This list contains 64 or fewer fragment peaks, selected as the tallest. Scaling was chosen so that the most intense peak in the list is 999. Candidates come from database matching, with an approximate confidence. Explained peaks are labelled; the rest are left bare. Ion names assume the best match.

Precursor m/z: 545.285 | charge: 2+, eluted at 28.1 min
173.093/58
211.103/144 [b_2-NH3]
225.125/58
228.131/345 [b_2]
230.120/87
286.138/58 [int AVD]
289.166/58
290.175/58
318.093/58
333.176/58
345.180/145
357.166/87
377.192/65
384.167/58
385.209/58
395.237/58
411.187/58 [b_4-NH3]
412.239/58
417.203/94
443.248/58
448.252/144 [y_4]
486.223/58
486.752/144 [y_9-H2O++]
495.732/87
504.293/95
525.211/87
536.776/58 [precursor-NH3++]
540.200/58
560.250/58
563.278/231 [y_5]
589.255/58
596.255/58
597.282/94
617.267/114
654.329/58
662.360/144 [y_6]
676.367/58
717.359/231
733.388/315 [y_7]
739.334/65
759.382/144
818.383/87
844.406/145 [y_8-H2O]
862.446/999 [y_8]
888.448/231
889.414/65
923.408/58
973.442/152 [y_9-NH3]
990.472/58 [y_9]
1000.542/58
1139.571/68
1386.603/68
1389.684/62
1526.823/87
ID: VQEAVDAMVK (confidence 99%)
Mods: none
Calculated mass: 1088.5536 Da
Matched intensity: 48%
Source protein: Protein FAM136A (Fam136a, Q9CR98)
Stretches of unproven order: A7-K10

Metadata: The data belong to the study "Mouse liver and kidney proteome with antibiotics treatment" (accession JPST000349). This one is from Mus musculus. The protein sample was treated with trypsin for digestion. Instrument | TripleTOF 5600.